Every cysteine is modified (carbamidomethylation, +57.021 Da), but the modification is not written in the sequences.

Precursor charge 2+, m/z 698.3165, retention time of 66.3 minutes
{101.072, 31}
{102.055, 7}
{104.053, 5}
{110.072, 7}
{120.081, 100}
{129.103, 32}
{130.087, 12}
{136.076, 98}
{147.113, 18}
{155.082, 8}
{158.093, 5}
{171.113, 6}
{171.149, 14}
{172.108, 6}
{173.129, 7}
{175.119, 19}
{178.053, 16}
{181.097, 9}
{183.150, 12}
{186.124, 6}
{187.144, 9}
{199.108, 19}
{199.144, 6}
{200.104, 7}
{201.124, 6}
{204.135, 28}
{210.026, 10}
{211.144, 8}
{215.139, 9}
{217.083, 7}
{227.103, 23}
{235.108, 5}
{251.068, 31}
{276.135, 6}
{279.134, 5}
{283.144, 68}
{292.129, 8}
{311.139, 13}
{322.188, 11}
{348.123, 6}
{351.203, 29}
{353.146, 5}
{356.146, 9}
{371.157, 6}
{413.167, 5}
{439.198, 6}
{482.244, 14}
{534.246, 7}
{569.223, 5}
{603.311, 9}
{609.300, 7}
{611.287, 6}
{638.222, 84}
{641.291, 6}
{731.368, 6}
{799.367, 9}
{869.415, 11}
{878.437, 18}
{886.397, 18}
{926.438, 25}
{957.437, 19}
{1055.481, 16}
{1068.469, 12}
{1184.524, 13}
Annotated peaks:
147.113 y1
204.135 y2
351.203 y3
482.244 y4
611.287 y5
799.367 y7
886.397 y8
957.437 y9
311.139 b2
439.198 b3
129.103 y1-18
130.087 y1-17
186.124 y2-18
1068.469 y10-17
534.246 y10-18(2+)
283.144 a2
172.108 internal QA-28
200.104 internal QA
217.083 internal SE
292.129 internal YQ
348.123 internal SEM
101.072 Imm-Q
102.055 Imm-E
104.053 Imm-M
120.081 Imm-F
136.076 Imm-Y
First choice: FYQASTSEMFGK [very strong, 99%]
Precursor error: +0.6 ppm; Matched intensity: 55%; Cleavages seen: 9 of 11; Precursor neutral mass: 1394.618 Da; Residues the ladder does not order: F1-Y2, T6-S7

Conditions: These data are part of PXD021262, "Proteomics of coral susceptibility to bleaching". The sample: organism: Montipora capitata; material: coral tissue and skeletal matrix. Digestion protease: trypsin. MS2 spectra: HCD, acquired on Q Exactive.